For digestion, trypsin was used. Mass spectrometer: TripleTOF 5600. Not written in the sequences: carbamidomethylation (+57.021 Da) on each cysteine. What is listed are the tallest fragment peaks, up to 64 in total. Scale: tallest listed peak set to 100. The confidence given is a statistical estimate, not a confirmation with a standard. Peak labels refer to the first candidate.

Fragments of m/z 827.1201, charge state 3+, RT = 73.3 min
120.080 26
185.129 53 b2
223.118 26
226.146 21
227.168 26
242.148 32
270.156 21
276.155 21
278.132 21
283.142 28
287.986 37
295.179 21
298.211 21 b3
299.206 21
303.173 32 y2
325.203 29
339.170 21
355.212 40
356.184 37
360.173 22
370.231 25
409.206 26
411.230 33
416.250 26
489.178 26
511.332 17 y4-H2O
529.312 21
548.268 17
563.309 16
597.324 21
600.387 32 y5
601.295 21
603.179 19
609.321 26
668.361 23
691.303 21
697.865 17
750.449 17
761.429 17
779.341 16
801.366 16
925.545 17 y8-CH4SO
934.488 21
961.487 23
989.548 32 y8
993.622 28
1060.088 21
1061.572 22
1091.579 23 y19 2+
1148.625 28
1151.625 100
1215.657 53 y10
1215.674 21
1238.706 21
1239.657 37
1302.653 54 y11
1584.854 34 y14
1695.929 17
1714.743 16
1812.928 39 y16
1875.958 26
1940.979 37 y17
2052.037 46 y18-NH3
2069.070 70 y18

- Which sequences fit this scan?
  #1 IALLQQVEGPKSPEEM(+15.99)LAILQR 99%